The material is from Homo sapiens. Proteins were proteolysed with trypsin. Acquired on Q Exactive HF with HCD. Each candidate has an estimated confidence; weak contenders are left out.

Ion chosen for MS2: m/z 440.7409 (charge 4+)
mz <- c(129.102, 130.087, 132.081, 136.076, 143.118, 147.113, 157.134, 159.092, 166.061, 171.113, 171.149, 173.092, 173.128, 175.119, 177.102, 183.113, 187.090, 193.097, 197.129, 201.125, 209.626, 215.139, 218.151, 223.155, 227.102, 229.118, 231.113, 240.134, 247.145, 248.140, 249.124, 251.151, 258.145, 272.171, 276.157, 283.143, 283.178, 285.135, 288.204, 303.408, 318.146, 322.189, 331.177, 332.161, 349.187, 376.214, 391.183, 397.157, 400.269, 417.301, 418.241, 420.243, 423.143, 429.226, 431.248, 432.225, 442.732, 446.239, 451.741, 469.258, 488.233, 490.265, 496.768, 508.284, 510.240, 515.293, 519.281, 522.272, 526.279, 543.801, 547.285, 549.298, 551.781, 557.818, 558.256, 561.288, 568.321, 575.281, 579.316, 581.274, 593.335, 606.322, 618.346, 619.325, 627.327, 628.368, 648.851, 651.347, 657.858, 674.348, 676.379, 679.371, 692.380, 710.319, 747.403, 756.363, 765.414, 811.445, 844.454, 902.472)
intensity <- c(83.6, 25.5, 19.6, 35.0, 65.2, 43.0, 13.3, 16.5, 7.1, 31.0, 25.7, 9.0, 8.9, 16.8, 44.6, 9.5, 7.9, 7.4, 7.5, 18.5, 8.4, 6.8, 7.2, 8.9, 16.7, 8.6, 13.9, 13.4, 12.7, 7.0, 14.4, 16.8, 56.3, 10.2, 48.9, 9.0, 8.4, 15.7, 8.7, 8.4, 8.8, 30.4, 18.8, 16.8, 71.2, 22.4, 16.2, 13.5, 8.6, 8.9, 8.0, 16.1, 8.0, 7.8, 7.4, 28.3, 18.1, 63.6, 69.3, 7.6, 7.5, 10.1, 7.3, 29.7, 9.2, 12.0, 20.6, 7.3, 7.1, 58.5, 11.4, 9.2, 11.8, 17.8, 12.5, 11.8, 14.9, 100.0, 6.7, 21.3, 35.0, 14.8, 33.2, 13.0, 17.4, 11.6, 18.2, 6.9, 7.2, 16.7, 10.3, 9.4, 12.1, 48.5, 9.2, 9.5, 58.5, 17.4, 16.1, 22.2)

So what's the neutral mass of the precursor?
Taking the proton mass 1.00728 off the m/z and then multiplying by 4 gives 1758.934 Da.

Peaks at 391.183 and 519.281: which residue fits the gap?
Measured gap 128.098 versus residue mass 128.095: a match to lysine (K).

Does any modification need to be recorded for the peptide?
No reportable modification.

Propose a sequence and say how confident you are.
- KGYPEVALHFVKDEK, very strong, 99%

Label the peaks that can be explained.
* 147.113 = y(1)
* 276.157 = y(2)
* 391.183 = y(3)
* 519.281 = y(4)
* 618.346 = y(5)
* 765.414 = y(6)
* 902.472 = y(7)
* 451.741 = y(7)²⁺
* 508.284 = y(8)²⁺
* 543.801 = y(9)²⁺
* 593.335 = y(10)²⁺
* 657.858 = y(11)²⁺
* 349.187 = b(3)
* 446.239 = b(4)
* 575.281 = b(5)
* 674.348 = b(6)
* 129.102 = y(1)-H2O
* 130.087 = y(1)-NH3
* 258.145 = y(2)-H2O
* 187.090 = y(3)-H2O²⁺
* 747.403 = y(6)-H2O
* 442.732 = y(7)-H2O²⁺
* 648.851 = y(11)-H2O²⁺
* 331.177 = b(3)-H2O
* 332.161 = b(3)-NH3
* 558.256 = b(5)-NH3
* 676.379 = b(12)-H2O²⁺
* 418.241 = a(4)
* 547.285 = a(5)
* 143.118 = int VA-CO
* 171.113 = int VA
* 201.125 = int EV-CO
* 223.155 = int LH-CO
* 227.102 = int PE
* 229.118 = int EV
* 247.145 = int FV
* 251.151 = int LH
* 285.135 = int HF
* 318.146 = int GYP
* 322.189 = int ALH
* 469.258 = int ALHF
* 490.265 = int FVKD
* 136.076 = imm. Y

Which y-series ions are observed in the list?
y1, y2, y3, y4, y5, y6, y7, y8, y9, y10 and y11.

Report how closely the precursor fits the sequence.
The deviation from the calculated m/z of 440.7399 is +2.3 ppm.

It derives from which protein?
Coatomer subunit alpha (COPA, P53621), residues 632 to 646.

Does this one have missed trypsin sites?
2; cleavage was missed after K1 and K12.